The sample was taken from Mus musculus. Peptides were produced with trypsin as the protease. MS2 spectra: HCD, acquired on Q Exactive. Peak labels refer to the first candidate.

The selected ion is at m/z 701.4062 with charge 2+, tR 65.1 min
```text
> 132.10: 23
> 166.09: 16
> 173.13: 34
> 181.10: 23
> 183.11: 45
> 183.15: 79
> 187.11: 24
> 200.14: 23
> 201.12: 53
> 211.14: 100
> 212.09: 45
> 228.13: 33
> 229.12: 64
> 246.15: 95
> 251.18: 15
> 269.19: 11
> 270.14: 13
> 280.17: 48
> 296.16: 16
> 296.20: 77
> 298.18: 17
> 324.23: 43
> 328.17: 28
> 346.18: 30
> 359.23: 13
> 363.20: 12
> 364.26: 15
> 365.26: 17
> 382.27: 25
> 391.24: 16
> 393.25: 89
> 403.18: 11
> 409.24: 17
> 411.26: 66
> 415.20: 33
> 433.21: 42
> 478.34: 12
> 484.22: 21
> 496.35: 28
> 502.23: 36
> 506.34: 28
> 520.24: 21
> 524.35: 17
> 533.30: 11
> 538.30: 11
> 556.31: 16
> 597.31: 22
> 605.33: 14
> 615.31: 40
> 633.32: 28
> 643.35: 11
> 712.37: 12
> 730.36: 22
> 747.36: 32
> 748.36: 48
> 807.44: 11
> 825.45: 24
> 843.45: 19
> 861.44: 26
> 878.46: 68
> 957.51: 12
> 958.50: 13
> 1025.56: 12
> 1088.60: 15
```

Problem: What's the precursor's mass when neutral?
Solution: 1400.798 Da, obtained as 2 × (m/z − 1.00728).

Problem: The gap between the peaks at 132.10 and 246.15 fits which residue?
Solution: Subtraction gives 114.05, which matches the residue mass of asparagine (N) (114.04).

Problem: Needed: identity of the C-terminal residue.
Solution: L/I (leucine or isoleucine).

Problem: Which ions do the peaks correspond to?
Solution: {"132.10": "y1+", "173.13": "a2+", "183.11": "b2-H2O+", "201.12": "b2+", "228.13": "y2-H2O+", "229.12": "y2-NH3+", "246.15": "y2+", "280.17": "internal SLP-H2O", "296.20": "b3-H2O+", "298.18": "internal SLP", "324.23": "internal LPL", "328.17": "internal PTF-H2O", "346.18": "internal PTF", "359.23": "y3+", "393.25": "b4-H2O+", "409.24": "internal PLPT", "411.26": "b4+", "433.21": "internal PTFS", "496.35": "a5+", "506.34": "b5-H2O+", "520.24": "internal PTFSS", "524.35": "b5+", "533.30": "y5+", "556.31": "internal PLPTF", "633.32": "internal PTFSSL", "643.35": "internal PLPTFS", "861.44": "y8-NH3+", "878.46": "y8+", "1025.56": "b10-H2O+", "1088.60": "y10+"}

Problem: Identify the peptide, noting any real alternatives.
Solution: ISLPLPTFSSLNL
Confidence in the match: 99%

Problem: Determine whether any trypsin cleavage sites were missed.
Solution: Missed cleavages: none.

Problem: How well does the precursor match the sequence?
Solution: Computed m/z 701.4030, giving +4.5 ppm error.

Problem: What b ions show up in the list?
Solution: b2, b4 and b5.

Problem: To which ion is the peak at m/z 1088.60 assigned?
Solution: m/z 1088.60 is y10+: the last 10 residues (PLPTFSSLNL), charge 1+.